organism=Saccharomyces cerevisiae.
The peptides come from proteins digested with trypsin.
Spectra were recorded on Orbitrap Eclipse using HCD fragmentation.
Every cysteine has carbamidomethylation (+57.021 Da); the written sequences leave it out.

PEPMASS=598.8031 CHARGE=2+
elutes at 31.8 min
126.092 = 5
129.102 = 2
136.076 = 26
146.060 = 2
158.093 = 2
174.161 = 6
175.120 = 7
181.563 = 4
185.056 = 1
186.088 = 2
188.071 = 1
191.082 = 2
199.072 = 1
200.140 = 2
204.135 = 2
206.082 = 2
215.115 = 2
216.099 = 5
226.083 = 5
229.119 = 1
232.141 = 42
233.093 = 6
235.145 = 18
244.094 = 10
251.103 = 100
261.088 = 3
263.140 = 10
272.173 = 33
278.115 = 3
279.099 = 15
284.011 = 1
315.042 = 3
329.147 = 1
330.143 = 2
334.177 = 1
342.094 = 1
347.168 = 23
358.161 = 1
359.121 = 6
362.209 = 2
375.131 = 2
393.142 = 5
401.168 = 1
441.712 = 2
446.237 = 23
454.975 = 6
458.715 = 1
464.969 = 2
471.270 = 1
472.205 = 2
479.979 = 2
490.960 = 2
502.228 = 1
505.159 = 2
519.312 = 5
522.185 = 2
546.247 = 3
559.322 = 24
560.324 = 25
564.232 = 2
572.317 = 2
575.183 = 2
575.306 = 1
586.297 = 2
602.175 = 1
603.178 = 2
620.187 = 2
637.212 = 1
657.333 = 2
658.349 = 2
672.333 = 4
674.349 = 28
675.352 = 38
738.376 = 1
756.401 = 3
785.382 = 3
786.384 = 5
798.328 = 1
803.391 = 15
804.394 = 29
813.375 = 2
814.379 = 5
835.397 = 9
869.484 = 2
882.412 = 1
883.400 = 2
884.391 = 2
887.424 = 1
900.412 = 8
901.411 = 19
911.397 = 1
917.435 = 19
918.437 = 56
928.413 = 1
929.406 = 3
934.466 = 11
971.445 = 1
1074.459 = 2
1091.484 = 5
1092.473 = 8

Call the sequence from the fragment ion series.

The 2+ precursor at m/z 598.8031 corresponds to a neutral mass of 1195.592 Da.

y series from the C-terminal end, starting value H2O + H+ (19.018):
y1 175.120: +156.102 = R
y2 272.173: +97.053 = P
y4 502.228: +230.055 = a gap consistent with D + D
y ion 672.333: +170.105 = a mass that would fit A + V, or G + L/I
y ion 835.397: +163.064 = Y
y ion 934.466: +99.069 = V
Last y -> MH+ (whole peptide): 262.13 = a mass that would fit V + Y

b fragments, read from the N-terminus, starting with one proton (1.007):
b2 263.140: +262.133 = a mass that would fit V + Y
b3 362.209: +99.069 = V

Partial sequence: {262.133}VY{170.105}{230.055}PR.

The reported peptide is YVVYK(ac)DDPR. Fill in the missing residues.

- YV: calculated 262.132, observed 262.133
- K(ac): calculated 170.106, observed 170.105
- DD: calculated 230.054, observed 230.055
Its calculated mass is 1195.587 Da, and the precursor gives 1195.592.

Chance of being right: 0.99
Identified fragments:
175.120: y1
272.173: y2
502.228: y4
672.333: y5
835.397: y6
934.466: y7
263.140: b2
362.209: b3
158.093: y1-NH3
917.435: y7-NH3
235.145: a2
126.092: K(ac)-NH3 immonium
136.076: Y immonium